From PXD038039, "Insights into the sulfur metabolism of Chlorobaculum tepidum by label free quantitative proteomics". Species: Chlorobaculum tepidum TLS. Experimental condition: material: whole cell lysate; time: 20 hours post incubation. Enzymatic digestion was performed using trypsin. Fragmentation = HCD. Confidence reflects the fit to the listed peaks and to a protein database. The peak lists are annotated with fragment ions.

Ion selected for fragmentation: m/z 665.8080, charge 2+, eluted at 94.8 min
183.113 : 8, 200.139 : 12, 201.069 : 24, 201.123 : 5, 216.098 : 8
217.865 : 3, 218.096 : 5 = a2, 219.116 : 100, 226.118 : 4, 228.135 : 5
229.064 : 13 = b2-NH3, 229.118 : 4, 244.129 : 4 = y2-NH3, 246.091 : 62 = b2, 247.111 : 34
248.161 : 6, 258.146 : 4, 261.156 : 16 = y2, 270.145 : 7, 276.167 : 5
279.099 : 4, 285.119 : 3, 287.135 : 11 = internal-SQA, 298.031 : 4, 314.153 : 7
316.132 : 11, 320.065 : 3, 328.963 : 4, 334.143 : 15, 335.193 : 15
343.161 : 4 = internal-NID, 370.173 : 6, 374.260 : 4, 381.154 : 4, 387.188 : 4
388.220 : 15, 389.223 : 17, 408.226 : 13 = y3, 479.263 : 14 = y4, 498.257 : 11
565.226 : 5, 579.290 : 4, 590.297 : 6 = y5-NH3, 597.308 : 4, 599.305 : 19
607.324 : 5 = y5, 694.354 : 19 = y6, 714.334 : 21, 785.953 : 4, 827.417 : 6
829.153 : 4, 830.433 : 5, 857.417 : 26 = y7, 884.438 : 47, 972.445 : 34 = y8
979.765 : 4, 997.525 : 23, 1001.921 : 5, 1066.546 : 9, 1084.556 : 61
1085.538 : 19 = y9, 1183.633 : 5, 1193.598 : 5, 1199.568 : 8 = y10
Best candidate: MNIDYSQAFNK
Certainty: 99%
Molecular formula: C58H87N15O19S; Theoretical neutral mass: 1329.6023 Da; Share of listed intensity explained: 31%; Bonds covered: 9 of 10; Protein match: 2-desacetyl-2-hydroxyethyl bacteriochlorophyllide A dehydrogenase (bchC, Q8KCJ7); Protein's organism: Chlorobaculum tepidum; Observed mass: 1329.601 Da
Probably co-isolated: M[+15.9949]VSLGIDTYSTK, 2+, precursor 665.83. Ions: b2 247.111 | y2 248.161 | b3 334.143 | y3 335.193 | y4 498.257 | y5 599.305 | y6 714.334 | y7 827.417 | y8 884.438 | y9 997.525 | y10 1084.556